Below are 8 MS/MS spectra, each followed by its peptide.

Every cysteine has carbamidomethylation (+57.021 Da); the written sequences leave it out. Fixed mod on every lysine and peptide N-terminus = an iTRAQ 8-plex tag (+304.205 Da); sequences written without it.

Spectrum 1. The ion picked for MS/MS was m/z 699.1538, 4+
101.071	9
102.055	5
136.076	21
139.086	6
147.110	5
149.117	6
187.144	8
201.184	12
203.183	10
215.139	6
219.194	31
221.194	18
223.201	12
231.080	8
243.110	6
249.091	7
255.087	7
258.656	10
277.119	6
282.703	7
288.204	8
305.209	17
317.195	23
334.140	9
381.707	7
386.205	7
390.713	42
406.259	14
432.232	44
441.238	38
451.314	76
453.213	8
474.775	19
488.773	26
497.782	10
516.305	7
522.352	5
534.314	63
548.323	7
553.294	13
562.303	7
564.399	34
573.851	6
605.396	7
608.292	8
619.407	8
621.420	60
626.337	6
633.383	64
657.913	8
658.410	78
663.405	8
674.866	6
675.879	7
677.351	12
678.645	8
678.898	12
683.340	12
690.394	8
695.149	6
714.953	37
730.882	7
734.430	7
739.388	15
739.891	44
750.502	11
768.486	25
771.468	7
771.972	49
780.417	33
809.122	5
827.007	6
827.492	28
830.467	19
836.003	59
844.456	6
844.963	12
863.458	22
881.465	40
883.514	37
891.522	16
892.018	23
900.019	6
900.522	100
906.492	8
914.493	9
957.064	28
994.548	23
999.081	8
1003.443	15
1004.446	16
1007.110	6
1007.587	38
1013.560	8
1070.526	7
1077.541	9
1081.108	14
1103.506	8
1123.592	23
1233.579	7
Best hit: TQVM[Oxidation]TLEQNIKDFGLK
ID confidence: 0.99
Not ruled out: none in contention
PTMs: oxidation on M4 | Formula: C103[13C]21H209N30[15N]3O36S | Error: -0.5 ppm | Share of listed intensity explained: 58% | Bonds covered: 15 of 15 | Protein match: 3-isopropylmalate dehydratase (PTTT1_LOCUS3402, A0A8J9SMZ3) | Residues: 124-139 | Taxon: Phaeodactylum tricornutum | Observed mass: 2792.586 Da
Annotated peaks: y10++ = 900.522; y6++ = 658.410; y1 = 451.314; b3 = 633.383; b2 = 534.314; y3 = 621.420; y9++ = 836.003; y8++ = 771.972; b5 = 881.465; y12++ = 1007.587; y7++ = 714.953; y5 = 883.514; y2 = 564.399; b4 = 780.417; y11++ = 957.064; y9-NH3++ = 827.492; y4 = 768.486; b6 = 994.548; b7 = 1123.592; y10-H2O++ M+1 = 892.018; b5-H2O = 863.458; tag ion = 305.209; y10-H2O++ = 891.522; y13++ = 1081.108; b1 = 406.259; Q immonium = 101.071; y12-NH3++ = 999.081; internal TL-CO = 187.144; internal M[Oxidation]T-H2O = 231.080; b12++ = 1013.560; y2++ = 282.703; b2-H2O = 516.305; internal M[Oxidation]T = 249.091; internal TL = 215.139; E immonium = 102.055

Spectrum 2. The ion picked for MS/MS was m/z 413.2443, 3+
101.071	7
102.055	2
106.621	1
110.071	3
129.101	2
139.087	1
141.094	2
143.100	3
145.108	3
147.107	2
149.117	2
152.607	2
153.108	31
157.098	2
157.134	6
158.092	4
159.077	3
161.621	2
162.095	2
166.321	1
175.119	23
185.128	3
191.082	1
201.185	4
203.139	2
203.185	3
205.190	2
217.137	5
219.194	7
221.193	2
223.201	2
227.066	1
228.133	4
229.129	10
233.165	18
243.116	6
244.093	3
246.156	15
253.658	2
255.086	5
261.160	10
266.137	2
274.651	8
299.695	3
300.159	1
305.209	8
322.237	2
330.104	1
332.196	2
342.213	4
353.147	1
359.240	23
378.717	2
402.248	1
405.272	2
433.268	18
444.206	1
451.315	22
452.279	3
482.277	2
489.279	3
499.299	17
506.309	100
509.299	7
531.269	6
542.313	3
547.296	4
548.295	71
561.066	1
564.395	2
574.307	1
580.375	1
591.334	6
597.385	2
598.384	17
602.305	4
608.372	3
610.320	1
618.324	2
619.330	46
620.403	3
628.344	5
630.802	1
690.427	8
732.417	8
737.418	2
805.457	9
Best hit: QDAIFIAR
ID confidence: 0.99
Not ruled out: none in contention
PTMs: only the fixed ones | Formula: C49[13C]7H92N15[15N]O15 | Error: -1.8 ppm | Share of listed intensity explained: 63% | Bonds covered: 7 of 7 | Protein match: Small ribosomal subunit protein uS17 N-terminal domain-containing protein (PHATRDRAFT_28562, B7G2U6) | Residues: 21-28 | Taxon: Phaeodactylum tricornutum | Observed mass: 1236.711 Da
Annotated peaks: y4 = 506.309; b2 = 548.295; b3 = 619.330; y3 = 359.240; y1 = 175.119; b1 = 433.268; internal IF-CO = 233.165; y2 = 246.156; y2-NH3 = 229.129; internal IF = 261.160; y7 = 805.457; b4 = 732.417; y6 = 690.427; Q immonium = 101.071; b2-NH3 = 531.269; internal AI-CO = 157.134; a3 = 591.334; y1-NH3 = 158.092; y3-NH3 = 342.213; b3-NH3 = 602.305; internal AI = 185.128; y4-NH3 = 489.279; y4++ = 253.658; a1 = 405.272; internal AIF = 332.196

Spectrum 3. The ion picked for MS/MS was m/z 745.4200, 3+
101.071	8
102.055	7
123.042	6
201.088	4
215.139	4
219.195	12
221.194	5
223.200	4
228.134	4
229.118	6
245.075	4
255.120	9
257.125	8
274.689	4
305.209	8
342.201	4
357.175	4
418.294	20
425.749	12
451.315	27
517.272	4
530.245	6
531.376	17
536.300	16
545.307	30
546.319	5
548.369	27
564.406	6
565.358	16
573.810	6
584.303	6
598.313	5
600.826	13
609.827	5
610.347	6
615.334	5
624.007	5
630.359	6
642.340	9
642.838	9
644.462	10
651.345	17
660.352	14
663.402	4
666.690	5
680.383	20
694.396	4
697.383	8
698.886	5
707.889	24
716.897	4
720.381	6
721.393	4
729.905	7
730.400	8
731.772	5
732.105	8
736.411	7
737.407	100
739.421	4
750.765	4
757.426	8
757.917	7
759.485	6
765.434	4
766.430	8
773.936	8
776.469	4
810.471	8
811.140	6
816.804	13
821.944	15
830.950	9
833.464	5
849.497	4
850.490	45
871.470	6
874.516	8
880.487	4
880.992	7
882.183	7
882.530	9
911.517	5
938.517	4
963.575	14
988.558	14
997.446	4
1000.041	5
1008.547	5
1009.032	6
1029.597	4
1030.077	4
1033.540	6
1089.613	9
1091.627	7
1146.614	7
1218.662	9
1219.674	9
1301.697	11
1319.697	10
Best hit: ELELDELLQALDPK
ID confidence: 0.90
Not ruled out: none in contention
PTMs: only the fixed ones | Formula: C86[13C]14H168N22[15N]2O32 | Error: -12.8 ppm | Share of listed intensity explained: 11% | Bonds covered: 6 of 13 | Protein match: Uncharacterized protein (PHATRDRAFT_50451, B7GE59) | Residues: 235-248 | Taxon: Phaeodactylum tricornutum | Observed mass: 2233.238 Da
Annotated peaks: y2 = 548.369; y1 = 451.315; Q immonium = 101.071; tag ion = 305.209; E immonium = 102.055; b7 = 1146.614; b6 = 1033.540; y2++ = 274.689; y4 = 776.469; y3 = 663.402; precursor-H2O+++ = 739.421

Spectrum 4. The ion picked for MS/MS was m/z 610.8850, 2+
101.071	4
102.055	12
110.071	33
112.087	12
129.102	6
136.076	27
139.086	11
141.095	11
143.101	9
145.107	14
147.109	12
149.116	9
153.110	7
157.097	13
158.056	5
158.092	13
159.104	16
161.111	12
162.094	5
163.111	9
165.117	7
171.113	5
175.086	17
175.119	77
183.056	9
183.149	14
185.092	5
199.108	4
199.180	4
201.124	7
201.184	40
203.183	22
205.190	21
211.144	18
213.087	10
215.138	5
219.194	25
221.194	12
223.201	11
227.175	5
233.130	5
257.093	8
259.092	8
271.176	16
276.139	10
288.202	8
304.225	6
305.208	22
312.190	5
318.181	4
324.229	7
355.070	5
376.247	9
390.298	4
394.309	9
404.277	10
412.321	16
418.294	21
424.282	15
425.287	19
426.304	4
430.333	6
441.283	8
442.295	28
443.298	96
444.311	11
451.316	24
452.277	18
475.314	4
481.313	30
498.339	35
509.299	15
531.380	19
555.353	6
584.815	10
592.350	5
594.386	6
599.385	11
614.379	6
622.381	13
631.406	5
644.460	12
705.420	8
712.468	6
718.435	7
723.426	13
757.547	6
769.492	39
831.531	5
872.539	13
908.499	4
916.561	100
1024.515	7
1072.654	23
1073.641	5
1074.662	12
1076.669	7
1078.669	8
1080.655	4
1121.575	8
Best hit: FGLTPLLR
ID confidence: 0.99
Not ruled out: none in contention
PTMs: only the fixed ones | Formula: C51[13C]7H97N14[15N]O13 | Error: -3.4 ppm | Share of listed intensity explained: 25% | Bonds covered: 6 of 7 | Protein match: Photosystem I reaction center subunit XI (psaL, A0T0M6) | Residues: 39-46 | Taxon: Phaeodactylum tricornutum | Observed mass: 1219.755 Da
Annotated peaks: y1 = 175.119; y7 = 769.492; y4 = 498.339; a2 = 481.313; b1 = 452.277; y2-NH3 = 271.176; b2 = 509.299; a1 = 424.282; b4 = 723.426; y1-NH3 = 158.092; b3 = 622.381; R-NH3 immonium = 112.087; y5 = 599.385; y7-H2O++ = 376.247; b4-H2O = 705.420; y2 = 288.202; internal PLL = 324.229; y6 = 712.468; a3 = 594.386; internal LTP = 312.190

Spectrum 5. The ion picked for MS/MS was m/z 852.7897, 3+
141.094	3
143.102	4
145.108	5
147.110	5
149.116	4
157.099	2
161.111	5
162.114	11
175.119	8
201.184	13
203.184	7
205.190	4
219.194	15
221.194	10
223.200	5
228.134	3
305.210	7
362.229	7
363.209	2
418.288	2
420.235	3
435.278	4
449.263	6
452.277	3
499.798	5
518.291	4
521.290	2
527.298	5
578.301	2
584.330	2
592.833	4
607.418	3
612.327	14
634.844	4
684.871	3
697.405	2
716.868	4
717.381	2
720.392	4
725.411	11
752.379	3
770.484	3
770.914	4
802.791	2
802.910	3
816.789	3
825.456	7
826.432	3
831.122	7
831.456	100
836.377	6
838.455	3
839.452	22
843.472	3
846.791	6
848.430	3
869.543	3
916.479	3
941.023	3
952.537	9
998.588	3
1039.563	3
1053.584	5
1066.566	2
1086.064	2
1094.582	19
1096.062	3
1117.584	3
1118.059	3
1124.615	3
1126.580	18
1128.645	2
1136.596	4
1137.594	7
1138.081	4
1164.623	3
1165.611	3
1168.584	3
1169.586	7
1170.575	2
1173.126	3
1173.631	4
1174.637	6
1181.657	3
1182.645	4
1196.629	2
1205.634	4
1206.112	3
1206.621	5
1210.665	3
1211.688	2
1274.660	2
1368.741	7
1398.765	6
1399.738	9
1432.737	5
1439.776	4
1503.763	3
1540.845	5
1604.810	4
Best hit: GSYLNITAGTM[Oxidation]EEVYKR
ID confidence: 0.99
Not ruled out: none in contention
PTMs: oxidation on M11 | Formula: C98[13C]14H182N28[15N]2O35S | Error: -1.7 ppm | Share of listed intensity explained: 48% | Bonds covered: 15 of 16 | Protein match: Ribulose bisphosphate carboxylase large chain (rbcL, Q9TK52) | Residues: 241-257 | Taxon: Phaeodactylum tricornutum | Observed mass: 2555.347 Da
Annotated peaks: precursor-CH4SO+++ = 831.456; b5 = 839.452; b3 = 612.327; b4 = 725.411; b6 = 952.537; y1 = 175.119; tag ion = 305.210; b1 = 362.229; y9-CH4SO = 1368.741; precursor-H2O+++ = 846.791; b2 = 449.263; y5++ = 499.798; y9 = 1432.737; b7 = 1053.584; y9++ = 716.868; y10-CH4SO++ = 720.392; y10-CH4SO = 1439.776; y11-CH4SO++ = 770.914; y4++ = 435.278; y11 = 1604.810; y11++ = 802.910; y7-CH4SO = 1210.665; y3 = 770.484; y5 = 998.588; y9-CH4SO++ = 684.871; y2 = 607.418; y10 = 1503.763; b8 = 1124.615; y13++ = 916.479; y4 = 869.543; y10++ = 752.379; b9 = 1181.657; b9-NH3 = 1164.623; y7 = 1274.660; a3 = 584.330

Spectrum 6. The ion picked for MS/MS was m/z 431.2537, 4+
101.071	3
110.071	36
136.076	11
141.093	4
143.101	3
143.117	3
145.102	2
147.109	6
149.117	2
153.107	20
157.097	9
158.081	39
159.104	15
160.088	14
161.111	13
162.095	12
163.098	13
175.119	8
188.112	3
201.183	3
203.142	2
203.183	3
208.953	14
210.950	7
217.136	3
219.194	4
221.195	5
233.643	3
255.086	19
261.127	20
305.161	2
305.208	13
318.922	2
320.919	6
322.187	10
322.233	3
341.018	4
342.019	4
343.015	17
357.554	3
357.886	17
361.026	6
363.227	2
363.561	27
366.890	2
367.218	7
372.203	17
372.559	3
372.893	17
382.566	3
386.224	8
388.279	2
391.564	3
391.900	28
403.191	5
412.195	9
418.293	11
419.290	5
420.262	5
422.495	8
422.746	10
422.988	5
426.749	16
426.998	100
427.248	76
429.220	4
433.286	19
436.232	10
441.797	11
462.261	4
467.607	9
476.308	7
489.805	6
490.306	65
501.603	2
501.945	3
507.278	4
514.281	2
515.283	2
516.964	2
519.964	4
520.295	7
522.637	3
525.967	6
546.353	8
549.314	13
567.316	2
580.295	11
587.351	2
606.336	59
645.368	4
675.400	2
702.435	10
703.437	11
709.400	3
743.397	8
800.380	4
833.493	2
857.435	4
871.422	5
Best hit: QKNHGINFR
ID confidence: 0.99
Not ruled out: none in contention
PTMs: only the fixed ones | Formula: C62[13C]14H124N24[15N]2O19 | Error: -5.2 ppm | Share of listed intensity explained: 48% | Bonds covered: 8 of 8 | Protein match: Ribulose bisphosphate carboxylase large chain (rbcL, Q9TK52) | Residues: 307-315 | Taxon: Phaeodactylum tricornutum | Observed mass: 1720.986 Da
Annotated peaks: precursor-NH3++++ = 426.998; precursor-NH3++++ M+1 = 427.248; b3++ = 490.306; y5 = 606.336; H immonium = 110.071; b5+++ = 391.900; b2++ = 433.286; b4+++ = 372.893; y6++ = 372.203; precursor-H2O++++ = 426.749; y4 = 549.314; y3 = 436.232; y2 = 322.187; b7+++ = 467.607; y6 = 743.397; y1 = 175.119; y7++ = 429.220; y8++ = 645.368; y7 = 857.435; Q immonium = 101.071; b5++ = 587.351; y2-NH3 = 305.161

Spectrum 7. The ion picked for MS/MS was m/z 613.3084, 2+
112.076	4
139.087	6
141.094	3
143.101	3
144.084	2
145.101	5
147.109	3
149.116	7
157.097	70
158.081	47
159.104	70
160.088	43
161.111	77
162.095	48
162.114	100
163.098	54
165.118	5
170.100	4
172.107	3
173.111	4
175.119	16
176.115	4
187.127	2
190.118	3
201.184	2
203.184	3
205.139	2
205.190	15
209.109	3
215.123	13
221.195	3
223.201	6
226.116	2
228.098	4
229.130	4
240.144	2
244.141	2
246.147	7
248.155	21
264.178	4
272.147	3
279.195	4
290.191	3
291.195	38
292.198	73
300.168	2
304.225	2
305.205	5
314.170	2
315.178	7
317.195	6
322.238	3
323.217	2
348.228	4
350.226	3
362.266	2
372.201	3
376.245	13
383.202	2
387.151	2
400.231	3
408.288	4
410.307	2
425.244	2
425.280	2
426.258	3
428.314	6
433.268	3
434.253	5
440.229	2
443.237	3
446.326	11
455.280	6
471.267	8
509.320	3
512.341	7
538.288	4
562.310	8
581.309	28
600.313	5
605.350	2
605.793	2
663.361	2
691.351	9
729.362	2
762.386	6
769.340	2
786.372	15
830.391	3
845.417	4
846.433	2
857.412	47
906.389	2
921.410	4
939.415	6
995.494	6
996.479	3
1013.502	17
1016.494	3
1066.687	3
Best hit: AGEEAM[Oxidation]AAR
ID confidence: 0.90
Not ruled out: none in contention
PTMs: oxidation on M6 | Formula: C42[13C]7H84N15[15N]O18S | Error: -4.3 ppm | Share of listed intensity explained: 11% | Bonds covered: 7 of 8 | Observed mass: 1224.602 Da
Annotated peaks: precursor-CH4SO++ = 581.309; y1 = 175.119; y8-CH4SO = 786.372; b1 = 376.245; b4 = 691.351; b3 = 562.310; y5-CH4SO = 471.267; b5 = 762.386; y3 = 317.195; y2-NH3 = 229.130; b2 = 433.268; a4 = 663.361; y3-NH3 = 300.168

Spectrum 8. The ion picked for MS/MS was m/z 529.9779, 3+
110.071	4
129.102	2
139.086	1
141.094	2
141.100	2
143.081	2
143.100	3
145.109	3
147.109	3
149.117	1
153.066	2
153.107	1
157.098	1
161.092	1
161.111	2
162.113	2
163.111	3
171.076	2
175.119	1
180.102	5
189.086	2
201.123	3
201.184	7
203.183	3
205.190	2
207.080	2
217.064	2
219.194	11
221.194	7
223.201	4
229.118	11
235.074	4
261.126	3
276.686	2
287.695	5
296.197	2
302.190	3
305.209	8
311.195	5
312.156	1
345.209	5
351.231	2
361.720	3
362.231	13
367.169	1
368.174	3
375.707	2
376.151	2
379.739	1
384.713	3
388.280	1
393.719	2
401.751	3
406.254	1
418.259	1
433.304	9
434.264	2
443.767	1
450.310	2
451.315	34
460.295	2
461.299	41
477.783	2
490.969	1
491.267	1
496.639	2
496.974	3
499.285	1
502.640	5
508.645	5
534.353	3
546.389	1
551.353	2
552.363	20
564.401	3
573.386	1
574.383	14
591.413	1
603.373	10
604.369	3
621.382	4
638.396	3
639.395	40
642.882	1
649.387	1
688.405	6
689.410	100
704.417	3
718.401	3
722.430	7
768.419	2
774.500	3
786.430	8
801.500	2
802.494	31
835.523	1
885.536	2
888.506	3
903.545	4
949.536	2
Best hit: GVLDLM[Oxidation]STK
ID confidence: 0.99
Not ruled out: none in contention
PTMs: oxidation on M6 | Formula: C55[13C]14H122N16[15N]2O21S | Error: -2.8 ppm | Share of listed intensity explained: 70% | Bonds covered: 8 of 8 | Protein match: CCT-theta (PTTT1_LOCUS34590, A0A8J9S9C1) | Residues: 489-497 | Taxon: Phaeodactylum tricornutum | Observed mass: 1586.912 Da
Annotated peaks: b4 = 689.410; b2 = 461.299; y3 = 639.395; y1 = 451.315; b5 = 802.494; y2 = 552.363; b3 = 574.383; b1 = 362.231; internal LD = 229.118; a2 = 433.304; y4 = 786.430; tag ion = 305.209; y4-CH4SO = 722.430; precursor-CH4SO+++ = 508.645; y3-H2O++ = 311.195; y3-H2O = 621.382; internal M[Oxidation]S = 235.074; internal LD-CO = 201.123; a5 = 774.500; y2-H2O = 534.353; y4-H2O++ = 384.713; y4-CH4SO++ = 361.720; internal LM[Oxidation] = 261.126; internal ST-H2O = 171.076; internal M[Oxidation]S-H2O = 217.064; y2++ = 276.686; b6 = 949.536; y4-H2O = 768.419; internal M[Oxidation]S-CO = 207.080; y4++ = 393.719; internal ST = 189.086; b6-CH4SO = 885.536; internal DLM[Oxidation] = 376.151; a3 = 546.389; internal ST-CO = 161.092

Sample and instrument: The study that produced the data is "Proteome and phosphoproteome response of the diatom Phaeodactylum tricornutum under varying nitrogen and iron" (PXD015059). The sample under study is from Phaeodactylum tricornutum. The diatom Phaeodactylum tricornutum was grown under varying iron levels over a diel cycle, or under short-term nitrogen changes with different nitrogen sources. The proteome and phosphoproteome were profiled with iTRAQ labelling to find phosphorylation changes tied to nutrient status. Protein digestion was performed with trypsin. Source instrument: LTQ Orbitrap Velos.